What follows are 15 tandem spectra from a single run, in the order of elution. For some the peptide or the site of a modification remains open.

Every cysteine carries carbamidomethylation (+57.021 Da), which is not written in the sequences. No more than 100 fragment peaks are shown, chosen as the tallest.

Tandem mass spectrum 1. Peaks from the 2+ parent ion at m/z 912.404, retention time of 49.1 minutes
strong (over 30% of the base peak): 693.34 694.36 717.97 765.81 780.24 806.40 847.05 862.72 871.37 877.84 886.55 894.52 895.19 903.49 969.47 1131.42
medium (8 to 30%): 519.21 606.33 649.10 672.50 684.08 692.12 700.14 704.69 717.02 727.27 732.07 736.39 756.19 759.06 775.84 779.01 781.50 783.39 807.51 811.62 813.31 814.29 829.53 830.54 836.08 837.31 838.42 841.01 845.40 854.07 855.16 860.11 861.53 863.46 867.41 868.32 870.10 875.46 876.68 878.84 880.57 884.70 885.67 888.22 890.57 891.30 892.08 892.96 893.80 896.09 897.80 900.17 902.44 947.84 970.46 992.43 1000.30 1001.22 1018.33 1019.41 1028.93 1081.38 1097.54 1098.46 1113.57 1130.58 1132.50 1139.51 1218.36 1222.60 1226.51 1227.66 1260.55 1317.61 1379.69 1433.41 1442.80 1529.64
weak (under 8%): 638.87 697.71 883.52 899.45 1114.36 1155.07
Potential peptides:
1) MYSSEEQYISSSDGLK 99%
Bond coverage: 9 of 15
Specificity: one end was not made by the enzyme
Residues whose order the peaks leave open: S3-E5, S12-K16
Fragment assignments:
m/z 519.21: y5
m/z 606.33: y6
m/z 693.34: y7
m/z 806.40: y8
m/z 969.47: y9
m/z 1097.54: y10
m/z 1226.51: y11
m/z 1529.64: y14
m/z 765.81: y14^2
m/z 847.05: y15^2
m/z 727.27: b6
m/z 1018.33: b8
m/z 1131.42: b9
m/z 837.31: b7-H2O
m/z 1000.30: b8-H2O
m/z 903.49: parent-H2O^2
m/z 694.36: y7 iso1
m/z 807.51: y8 iso1
m/z 970.46: y9 iso1
m/z 1001.22: b8-H2O iso1
m/z 1019.41: b8 iso1
m/z 1098.46: y10 iso1
m/z 1132.50: b9 iso1
m/z 1227.66: y11 iso1

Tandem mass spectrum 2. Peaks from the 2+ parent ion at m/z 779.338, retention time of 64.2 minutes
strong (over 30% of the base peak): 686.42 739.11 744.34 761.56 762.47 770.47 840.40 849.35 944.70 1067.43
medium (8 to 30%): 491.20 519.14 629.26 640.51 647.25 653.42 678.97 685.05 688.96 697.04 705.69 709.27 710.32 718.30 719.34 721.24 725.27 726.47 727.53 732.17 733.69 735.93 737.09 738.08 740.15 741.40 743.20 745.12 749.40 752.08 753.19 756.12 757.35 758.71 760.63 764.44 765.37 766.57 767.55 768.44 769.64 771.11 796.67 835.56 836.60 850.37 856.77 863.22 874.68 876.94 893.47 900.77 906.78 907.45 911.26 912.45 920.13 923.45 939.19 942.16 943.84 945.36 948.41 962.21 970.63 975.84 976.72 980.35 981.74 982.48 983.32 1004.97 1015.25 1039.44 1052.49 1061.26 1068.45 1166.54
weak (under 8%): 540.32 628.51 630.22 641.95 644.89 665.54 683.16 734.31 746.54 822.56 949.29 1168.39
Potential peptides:
1) LDYVSMMAQEHAY 99%
Bond coverage: 9 of 12
Specificity: one end was not made by the enzyme
Residues whose order the peaks leave open: L1-D2, H11-Y13
Fragment assignments:
m/z 519.14: y4
m/z 647.25: y5
m/z 718.30: y6
m/z 849.35: y7
m/z 980.35: y8
m/z 1067.43: y9
m/z 1166.54: y10
m/z 665.54: y11^2
m/z 491.20: b4
m/z 709.27: b6
m/z 840.40: b7
m/z 1039.44: b9
m/z 1168.39: b10
m/z 629.26: y5-H2O
m/z 770.47: parent-H2O^2
m/z 719.34: y6 iso1
m/z 850.37: y7 iso1
m/z 1068.45: y9 iso1

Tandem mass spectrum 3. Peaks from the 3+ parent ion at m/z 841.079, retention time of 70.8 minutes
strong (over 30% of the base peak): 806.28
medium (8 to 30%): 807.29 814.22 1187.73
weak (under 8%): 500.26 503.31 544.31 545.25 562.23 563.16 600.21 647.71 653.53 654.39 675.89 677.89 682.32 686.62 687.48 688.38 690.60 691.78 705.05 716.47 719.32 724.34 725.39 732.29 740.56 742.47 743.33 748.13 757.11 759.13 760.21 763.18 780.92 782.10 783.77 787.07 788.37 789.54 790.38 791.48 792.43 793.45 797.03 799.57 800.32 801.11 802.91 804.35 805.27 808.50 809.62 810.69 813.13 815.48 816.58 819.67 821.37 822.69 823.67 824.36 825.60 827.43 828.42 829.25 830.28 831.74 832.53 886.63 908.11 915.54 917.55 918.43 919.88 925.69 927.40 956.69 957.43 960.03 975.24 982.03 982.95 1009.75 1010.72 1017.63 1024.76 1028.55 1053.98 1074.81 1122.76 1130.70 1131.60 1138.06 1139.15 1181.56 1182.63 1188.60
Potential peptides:
1) IFILAEPATDVEGCSEDAVQEVK isolated at M+1 75%
Fragment assignments:
m/z 503.31: y4
m/z 687.48: b6
m/z 956.69: b9
m/z 1187.73: b22^2
m/z 688.38: b6 iso1

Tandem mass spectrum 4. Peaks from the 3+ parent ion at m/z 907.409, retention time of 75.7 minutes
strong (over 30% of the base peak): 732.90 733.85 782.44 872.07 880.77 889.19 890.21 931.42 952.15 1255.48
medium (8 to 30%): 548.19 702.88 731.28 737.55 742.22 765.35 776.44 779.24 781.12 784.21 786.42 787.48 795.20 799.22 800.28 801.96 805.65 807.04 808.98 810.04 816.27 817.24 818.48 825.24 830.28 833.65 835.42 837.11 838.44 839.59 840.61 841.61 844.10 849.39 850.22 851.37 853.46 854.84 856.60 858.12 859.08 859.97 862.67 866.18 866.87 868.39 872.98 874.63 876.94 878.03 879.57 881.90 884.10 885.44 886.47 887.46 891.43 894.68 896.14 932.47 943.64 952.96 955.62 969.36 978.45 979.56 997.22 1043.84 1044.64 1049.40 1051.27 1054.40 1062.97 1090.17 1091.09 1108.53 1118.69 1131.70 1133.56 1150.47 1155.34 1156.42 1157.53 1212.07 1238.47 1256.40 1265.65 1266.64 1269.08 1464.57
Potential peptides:
1) EENDDDVPELVPGETFEEVAQETK isolated at M+1 60%
Fragment assignments:
m/z 1464.57: y13
m/z 732.90: y13^2
m/z 782.44: y14^2
m/z 952.15: y17^2
m/z 817.24: b7
m/z 1255.48: b11
m/z 1256.40: b11 iso1

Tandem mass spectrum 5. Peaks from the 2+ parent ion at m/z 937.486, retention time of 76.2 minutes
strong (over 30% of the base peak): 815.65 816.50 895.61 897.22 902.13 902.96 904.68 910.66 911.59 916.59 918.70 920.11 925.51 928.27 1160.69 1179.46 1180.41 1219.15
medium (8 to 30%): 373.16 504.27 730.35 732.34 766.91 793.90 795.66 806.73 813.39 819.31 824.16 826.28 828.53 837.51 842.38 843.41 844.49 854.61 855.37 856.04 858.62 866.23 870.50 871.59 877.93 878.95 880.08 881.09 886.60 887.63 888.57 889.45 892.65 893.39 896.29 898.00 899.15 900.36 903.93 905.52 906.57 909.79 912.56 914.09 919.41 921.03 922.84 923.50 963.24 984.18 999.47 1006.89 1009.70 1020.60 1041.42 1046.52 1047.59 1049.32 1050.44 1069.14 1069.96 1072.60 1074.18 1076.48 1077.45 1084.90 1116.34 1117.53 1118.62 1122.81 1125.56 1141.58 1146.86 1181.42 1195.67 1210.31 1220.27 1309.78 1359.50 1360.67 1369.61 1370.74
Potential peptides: no reliable match

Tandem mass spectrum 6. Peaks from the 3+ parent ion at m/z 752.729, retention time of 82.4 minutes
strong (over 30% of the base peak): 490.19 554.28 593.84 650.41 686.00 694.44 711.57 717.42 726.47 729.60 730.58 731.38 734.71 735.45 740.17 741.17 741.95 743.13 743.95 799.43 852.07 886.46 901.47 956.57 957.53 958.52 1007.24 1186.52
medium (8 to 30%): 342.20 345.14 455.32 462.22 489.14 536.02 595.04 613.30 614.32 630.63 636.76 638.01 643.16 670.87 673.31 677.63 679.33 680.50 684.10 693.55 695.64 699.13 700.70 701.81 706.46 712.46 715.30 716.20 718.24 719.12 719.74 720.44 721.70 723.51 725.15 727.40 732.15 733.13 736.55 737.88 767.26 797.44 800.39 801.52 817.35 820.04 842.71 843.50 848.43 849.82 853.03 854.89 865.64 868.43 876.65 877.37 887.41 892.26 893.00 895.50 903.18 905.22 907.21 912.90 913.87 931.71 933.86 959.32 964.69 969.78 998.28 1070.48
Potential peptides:
1) LDILVN[Deamidated]GAAGNFLASPEDLTPK 95%
Bond coverage: 11 of 21
Residues whose order the peaks leave open: L1-I3, N6-G7, A9-F12, P16-L19, P21-K22
Fragment assignments:
m/z 345.14: y3
m/z 799.43: y7
m/z 886.46: y8
m/z 957.53: y9
m/z 1070.48: y10
m/z 852.07: y17^2
m/z 901.47: y18^2
m/z 342.20: b3
m/z 455.32: b4
m/z 554.28: b5
m/z 726.47: b7
m/z 797.44: b8
m/z 1186.52: b12
m/z 593.84: b12^2
m/z 650.41: b13^2
m/z 686.00: b14^2
m/z 729.60: b15^2
m/z 956.57: b19^2
m/z 1007.24: b20^2
m/z 868.43: b9 or y8-H2O
m/z 727.40: b7 iso1
m/z 800.39: y7 iso1
m/z 887.41: y8 iso1
m/z 958.52: y9 iso1

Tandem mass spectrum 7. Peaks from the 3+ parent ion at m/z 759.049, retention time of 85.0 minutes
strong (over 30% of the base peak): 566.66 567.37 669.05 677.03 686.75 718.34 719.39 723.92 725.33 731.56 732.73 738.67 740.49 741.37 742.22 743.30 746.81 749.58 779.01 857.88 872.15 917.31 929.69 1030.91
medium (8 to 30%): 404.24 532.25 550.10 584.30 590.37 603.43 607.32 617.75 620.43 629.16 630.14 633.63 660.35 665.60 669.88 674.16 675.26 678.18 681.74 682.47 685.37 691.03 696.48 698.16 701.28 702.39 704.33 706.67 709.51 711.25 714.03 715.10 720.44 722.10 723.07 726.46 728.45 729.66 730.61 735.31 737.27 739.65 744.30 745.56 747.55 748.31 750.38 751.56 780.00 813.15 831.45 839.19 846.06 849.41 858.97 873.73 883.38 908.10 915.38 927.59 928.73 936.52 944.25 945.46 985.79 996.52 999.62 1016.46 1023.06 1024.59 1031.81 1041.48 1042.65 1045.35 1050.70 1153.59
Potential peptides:
1) SVAALNCVILGCANIWDLER isolated at M+1 40%
2) SVAALNCVILGCANIWDIER isolated at M+1 40%
These differ only by I and L, which have the same mass.
Fragment assignments for the first candidate:
m/z 532.25: y4
m/z 718.34: y5
m/z 831.45: y6
m/z 945.46: y7
m/z 1016.46: y8
m/z 674.16: y11^2
m/z 730.61: y12^2
m/z 917.31: y15^2
m/z 550.10: b11^2
m/z 779.01: b15^2
m/z 872.15: b16^2
m/z 929.69: b17^2
m/z 1050.70: b19^2
m/z 719.39: y5 iso1

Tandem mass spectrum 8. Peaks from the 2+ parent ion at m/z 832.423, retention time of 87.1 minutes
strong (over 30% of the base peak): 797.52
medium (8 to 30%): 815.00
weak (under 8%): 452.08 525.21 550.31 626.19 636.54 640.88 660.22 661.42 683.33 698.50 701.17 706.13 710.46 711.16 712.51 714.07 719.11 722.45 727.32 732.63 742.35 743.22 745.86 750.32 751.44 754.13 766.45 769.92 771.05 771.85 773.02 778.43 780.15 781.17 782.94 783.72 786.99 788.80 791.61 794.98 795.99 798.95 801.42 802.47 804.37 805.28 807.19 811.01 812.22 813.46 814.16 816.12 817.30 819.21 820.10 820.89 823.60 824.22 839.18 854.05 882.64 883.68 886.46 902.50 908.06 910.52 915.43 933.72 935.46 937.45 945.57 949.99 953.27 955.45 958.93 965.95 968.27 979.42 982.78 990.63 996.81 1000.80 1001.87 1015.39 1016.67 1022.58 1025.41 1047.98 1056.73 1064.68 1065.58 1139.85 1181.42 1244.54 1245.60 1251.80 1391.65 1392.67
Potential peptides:
1) GGLIALLDEACMFPR isolated at M+1 60%
Fragment assignments:
m/z 710.46: y5
m/z 910.52: y7
m/z 1244.54: b12
m/z 1245.60: b12 iso1

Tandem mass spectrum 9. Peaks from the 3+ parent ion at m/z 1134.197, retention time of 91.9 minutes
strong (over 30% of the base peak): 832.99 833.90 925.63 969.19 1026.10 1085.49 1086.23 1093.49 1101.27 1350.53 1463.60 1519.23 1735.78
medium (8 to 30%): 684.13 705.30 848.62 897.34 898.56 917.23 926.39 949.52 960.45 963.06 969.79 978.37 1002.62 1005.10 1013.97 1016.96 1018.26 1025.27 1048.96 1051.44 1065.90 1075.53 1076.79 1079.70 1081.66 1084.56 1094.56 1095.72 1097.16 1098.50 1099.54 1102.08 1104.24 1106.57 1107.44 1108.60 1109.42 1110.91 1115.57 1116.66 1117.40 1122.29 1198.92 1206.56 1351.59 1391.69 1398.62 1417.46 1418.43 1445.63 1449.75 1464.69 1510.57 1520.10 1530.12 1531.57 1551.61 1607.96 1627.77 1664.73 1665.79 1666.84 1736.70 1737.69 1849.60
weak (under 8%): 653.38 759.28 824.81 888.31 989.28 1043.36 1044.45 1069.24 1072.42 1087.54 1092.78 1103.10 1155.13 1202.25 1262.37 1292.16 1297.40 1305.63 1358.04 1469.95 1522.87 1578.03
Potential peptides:
1) VQLYDSSAEDEILSGQPDFVLDCIDNIDTK isolated at M+1 85%
Bond coverage: 11 of 29
Residues whose order the peaks leave open: V1-L3, Y4-I12, G15-Q16, P17-F19, C23-I24, D25-I27, D28-K30
Fragment assignments:
m/z 705.30: y6
m/z 978.37: y8
m/z 1093.49: y9
m/z 1206.56: y10
m/z 1305.63: y11
m/z 653.38: y11^2
m/z 1664.73: y14
m/z 832.99: y14^2
m/z 925.63: y16^2
m/z 969.19: y17^2
m/z 1530.12: y27^2
m/z 1350.53: b12
m/z 1463.60: b13
m/z 1735.78: b16
m/z 1519.23: b27^2
m/z 1445.63: b13-H2O
m/z 1094.56: y9 iso1
m/z 1351.59: b12 iso1
m/z 1464.69: b13 iso1
m/z 1665.79: y14 iso1
m/z 1736.70: b16 iso1

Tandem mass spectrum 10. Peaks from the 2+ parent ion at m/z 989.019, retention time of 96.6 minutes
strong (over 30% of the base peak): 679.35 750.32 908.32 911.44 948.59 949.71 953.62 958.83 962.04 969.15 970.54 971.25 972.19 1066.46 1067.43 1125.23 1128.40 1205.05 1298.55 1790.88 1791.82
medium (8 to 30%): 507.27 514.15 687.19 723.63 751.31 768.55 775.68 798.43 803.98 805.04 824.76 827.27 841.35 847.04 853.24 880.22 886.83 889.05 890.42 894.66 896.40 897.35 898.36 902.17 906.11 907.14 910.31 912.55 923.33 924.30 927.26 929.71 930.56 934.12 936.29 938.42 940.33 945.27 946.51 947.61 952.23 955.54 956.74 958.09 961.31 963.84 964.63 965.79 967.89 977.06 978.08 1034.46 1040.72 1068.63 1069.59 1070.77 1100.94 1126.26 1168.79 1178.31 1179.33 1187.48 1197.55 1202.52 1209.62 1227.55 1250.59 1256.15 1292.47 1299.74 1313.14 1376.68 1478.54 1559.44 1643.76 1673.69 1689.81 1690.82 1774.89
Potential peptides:
1) NALLSDIAIGTSAAPTFFPA 99%
Bond coverage: 8 of 19
Specificity: one end was not made by the enzyme
Residues whose order the peaks leave open: N1-I7, G10-T11, S12-A13, P15-F17, P19-A20
Fragment assignments:
m/z 679.35: y6
m/z 750.32: y7
m/z 908.32: y9
m/z 1066.46: y11
m/z 1250.59: y13
m/z 798.43: b8
m/z 911.44: b9
m/z 1069.59: b11
m/z 1227.55: b13
m/z 1298.55: b14
m/z 1643.76: b17
m/z 1790.88: b18
m/z 890.42: y9-H2O
m/z 1209.62: b13-H2O
m/z 751.31: y7 iso1
m/z 912.55: b9 iso1
m/z 1067.43: y11 iso1
m/z 1070.77: b11 iso1
m/z 1299.74: b14 iso1

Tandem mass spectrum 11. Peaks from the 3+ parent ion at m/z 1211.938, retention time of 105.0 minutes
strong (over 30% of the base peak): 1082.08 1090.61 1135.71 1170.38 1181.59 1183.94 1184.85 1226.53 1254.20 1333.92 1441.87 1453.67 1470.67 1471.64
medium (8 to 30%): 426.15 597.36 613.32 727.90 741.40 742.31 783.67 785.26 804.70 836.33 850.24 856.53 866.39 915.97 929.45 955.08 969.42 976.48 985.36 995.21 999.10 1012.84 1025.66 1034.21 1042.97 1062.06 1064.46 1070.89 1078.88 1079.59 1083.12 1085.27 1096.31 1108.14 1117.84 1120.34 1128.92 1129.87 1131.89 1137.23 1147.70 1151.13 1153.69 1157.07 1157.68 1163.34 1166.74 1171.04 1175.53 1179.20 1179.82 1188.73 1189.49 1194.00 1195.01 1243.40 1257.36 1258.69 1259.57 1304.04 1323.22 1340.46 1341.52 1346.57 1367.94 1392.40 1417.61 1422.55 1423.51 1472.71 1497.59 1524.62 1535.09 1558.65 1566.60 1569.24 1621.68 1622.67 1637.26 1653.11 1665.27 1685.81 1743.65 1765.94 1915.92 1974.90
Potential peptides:
1) LAINDLPNELYDVPWDVVLIDGPSGWNPNSPGR isolated at M+1 75%
2) LAINDLPN[Deamidated]ELYDVPWDVVLIDGPSGWNPNSPGR 5%
A deamidated peptide is hard to tell from a heavier isotope of the unmodified one.
Fragment assignments for the first candidate:
m/z 741.40: y7
m/z 613.32: y12^2
m/z 1340.46: y13
m/z 1453.67: y14
m/z 1566.60: y15
m/z 1082.08: y20^2
m/z 1131.89: y21^2
m/z 1497.59: y27^2
m/z 1470.67: b13
m/z 1090.61: b19^2
m/z 1653.11: b30^2
m/z 1471.64: b13 iso1

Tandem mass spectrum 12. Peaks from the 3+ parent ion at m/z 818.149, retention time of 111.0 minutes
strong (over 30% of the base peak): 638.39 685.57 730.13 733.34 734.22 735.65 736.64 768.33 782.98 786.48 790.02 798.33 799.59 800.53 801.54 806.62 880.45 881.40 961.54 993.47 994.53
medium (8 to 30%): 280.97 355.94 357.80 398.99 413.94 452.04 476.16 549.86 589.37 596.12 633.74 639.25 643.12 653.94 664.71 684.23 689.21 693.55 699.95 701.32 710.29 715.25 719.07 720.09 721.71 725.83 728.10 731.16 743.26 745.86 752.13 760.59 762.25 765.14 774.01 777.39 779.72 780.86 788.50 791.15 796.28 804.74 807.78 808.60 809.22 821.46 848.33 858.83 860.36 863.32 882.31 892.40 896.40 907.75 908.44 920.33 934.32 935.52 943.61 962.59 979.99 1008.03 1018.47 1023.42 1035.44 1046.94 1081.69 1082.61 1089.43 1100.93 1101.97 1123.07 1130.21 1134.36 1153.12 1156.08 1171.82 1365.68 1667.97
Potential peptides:
1) LGIQLLPLLPISEALFPDAGFVK isolated at M+1 90%
Bond coverage: 8 of 22
Residues whose order the peaks leave open: L1-L6, P7-L9, P10-I11, S12-A14, D18-V22
Fragment assignments:
m/z 733.34: y7
m/z 880.45: y8
m/z 993.47: y9
m/z 745.86: y14^2
m/z 907.75: y17^2
m/z 638.39: b6
m/z 961.54: b9
m/z 1171.82: b11
m/z 730.13: b14^2
m/z 786.48: b15^2
m/z 908.44: b17^2
m/z 1153.12: b22^2
m/z 943.61: b9-H2O
m/z 685.57: b13-H2O^2
m/z 639.25: b6 iso1
m/z 881.40: y8 iso1
m/z 962.59: b9 iso1
m/z 994.53: y9 iso1

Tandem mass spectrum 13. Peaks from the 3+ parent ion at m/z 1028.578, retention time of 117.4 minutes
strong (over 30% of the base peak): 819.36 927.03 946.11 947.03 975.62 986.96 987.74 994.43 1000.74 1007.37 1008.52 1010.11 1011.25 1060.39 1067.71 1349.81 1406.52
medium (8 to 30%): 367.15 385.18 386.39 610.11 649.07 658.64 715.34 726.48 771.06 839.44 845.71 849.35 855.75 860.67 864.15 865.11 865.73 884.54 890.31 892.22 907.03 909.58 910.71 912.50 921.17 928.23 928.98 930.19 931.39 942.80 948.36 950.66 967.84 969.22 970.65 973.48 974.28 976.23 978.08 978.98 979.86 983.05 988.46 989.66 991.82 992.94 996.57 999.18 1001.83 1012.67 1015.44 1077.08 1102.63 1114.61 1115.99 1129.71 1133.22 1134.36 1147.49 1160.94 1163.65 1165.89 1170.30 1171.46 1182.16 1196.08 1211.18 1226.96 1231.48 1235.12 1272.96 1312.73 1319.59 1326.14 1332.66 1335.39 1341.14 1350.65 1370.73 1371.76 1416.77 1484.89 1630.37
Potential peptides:
1) AAAAEPTFQSVALILGSTGIVGTSLLDILPR isolated at M+2 45%
2) AAAAEPTFQ[Deamidated]SVALILGSTGIVGTSLLDILPR isolated at M+1 5%
A deamidated peptide is hard to tell from a heavier isotope of the unmodified one.
Fragment assignments for the first candidate:
m/z 385.18: y3
m/z 726.48: y6
m/z 839.44: y7
m/z 649.07: y12^2
m/z 974.28: b10
m/z 1370.73: b14
m/z 771.06: b16^2
m/z 1235.12: b26^2
m/z 909.58: y8-NH3
m/z 910.71: y8-NH3 iso1
m/z 1371.76: b14 iso1

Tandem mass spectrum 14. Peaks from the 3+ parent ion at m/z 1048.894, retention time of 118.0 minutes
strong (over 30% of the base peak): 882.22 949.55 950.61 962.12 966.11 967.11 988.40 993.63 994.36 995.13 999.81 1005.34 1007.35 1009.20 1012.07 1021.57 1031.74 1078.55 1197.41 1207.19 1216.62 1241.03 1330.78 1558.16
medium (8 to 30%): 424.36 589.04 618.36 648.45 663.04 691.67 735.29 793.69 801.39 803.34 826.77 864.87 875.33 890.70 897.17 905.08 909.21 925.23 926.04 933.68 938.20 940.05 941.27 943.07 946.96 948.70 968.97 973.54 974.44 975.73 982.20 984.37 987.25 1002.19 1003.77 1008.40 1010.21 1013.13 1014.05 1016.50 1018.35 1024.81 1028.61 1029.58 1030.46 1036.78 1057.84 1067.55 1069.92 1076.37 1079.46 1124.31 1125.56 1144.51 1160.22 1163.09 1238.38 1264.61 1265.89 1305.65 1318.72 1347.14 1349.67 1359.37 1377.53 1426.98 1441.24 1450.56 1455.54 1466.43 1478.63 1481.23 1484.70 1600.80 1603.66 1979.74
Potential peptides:
1) EFADALEVIPYTLAENAGLNPIAIVTELR isolated at M+2 85%
2) EFADALEVIPYTLAEN[Deamidated]AGLNPIAIVTELR isolated at M+1 5%
A deamidated peptide is hard to tell from a heavier isotope of the unmodified one.
Bond coverage: 10 of 28
Residues whose order the peaks leave open: E1-A5, L6-V8, Y11-T12, L13-A17, G18-L19, N20-I22, I24-L28
Fragment assignments for the first candidate:
m/z 801.39: y7
m/z 1125.56: y10
m/z 648.45: y12^2
m/z 1029.58: y19^2
m/z 1078.55: y20^2
m/z 1305.65: y24^2
m/z 875.33: b8
m/z 988.40: b9
m/z 1349.67: b12
m/z 1207.19: b23^2
m/z 1484.70: b28^2
m/z 1067.55: b10-H2O

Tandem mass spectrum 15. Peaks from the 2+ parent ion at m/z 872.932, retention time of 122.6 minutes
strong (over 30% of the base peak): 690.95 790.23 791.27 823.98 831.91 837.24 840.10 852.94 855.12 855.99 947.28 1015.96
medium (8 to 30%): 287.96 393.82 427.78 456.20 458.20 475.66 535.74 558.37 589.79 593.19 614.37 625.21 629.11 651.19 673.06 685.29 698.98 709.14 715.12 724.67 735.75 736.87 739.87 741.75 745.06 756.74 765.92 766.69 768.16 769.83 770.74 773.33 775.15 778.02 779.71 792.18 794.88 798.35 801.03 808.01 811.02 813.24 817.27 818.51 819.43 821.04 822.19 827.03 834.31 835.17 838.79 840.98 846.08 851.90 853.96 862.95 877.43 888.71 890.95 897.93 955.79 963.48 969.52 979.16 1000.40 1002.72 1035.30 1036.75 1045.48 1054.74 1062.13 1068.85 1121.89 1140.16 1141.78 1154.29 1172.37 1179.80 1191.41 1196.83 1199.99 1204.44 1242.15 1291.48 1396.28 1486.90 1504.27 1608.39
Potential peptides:
1) DRRGLSLGGSMSEHNK isolated at M+1 65%
Fragment assignments:
m/z 745.06: y6
m/z 831.91: y7
m/z 736.87: y14^2
m/z 427.78: b3
m/z 685.29: b6
m/z 798.35: b7
m/z 855.12: b8
m/z 837.24: b8-H2O

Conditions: The protease here was trypsin. The method of fragmentation was CID. Expect fragment mass errors of up to 0.5 m/z.